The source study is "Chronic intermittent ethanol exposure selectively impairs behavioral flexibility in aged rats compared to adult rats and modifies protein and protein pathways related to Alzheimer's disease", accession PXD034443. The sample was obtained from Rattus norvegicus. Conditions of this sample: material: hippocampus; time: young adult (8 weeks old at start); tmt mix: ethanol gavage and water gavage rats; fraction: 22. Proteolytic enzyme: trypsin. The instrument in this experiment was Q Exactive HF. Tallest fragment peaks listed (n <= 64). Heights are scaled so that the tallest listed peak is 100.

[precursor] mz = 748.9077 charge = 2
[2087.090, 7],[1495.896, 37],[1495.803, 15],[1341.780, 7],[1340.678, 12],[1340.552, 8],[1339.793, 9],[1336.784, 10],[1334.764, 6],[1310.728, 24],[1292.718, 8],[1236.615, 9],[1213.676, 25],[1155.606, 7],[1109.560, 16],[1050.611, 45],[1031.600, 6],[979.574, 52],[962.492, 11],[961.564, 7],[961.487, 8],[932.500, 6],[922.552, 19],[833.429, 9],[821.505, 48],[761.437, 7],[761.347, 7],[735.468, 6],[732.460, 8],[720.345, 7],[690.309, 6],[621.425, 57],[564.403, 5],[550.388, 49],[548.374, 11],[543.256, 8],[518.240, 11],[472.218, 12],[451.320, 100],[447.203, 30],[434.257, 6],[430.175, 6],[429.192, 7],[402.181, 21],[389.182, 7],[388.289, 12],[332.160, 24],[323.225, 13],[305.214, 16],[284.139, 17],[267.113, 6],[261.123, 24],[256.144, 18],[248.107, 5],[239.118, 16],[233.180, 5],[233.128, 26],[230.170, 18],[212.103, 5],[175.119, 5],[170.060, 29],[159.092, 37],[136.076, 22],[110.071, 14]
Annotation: 451.32 is y1+ +K(tmtpro), 550.39 is y2+ +V, 621.43 is y3+ +A, 821.51 is y5+ +AE, 922.55 is y6+ +T, 979.57 is y7+ +G, 1050.61 is y8+ +A, 1213.68 is y9+ +Y, 1310.73 is y10+ +P, 284.14 is b2+ +WP, 447.20 is b3+ +Y, 518.24 is b4+ +A, 732.46 is y4-H2O+, 961.56 is y7-H2O+, 1292.72 is y10-H2O+, 429.19 is b3-H2O+, 256.14 is a2+, 233.13 is int(PY-CO), 261.12 is int(PY), 332.16 is int(PYA), 389.18 is int(PYAG), 136.08 is Y immonium, 159.09 is W immonium, 305.21 is whole tag
Candidate peptides:
1. WPYAGTAEAVK(tmtpro) [99%]
Calculated monoisotopic mass: 1495.7996 Da
Intensity explained: 62%
Backbone bonds with an ion: 9 of 10
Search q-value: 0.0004
Measured neutral mass: 1495.801 Da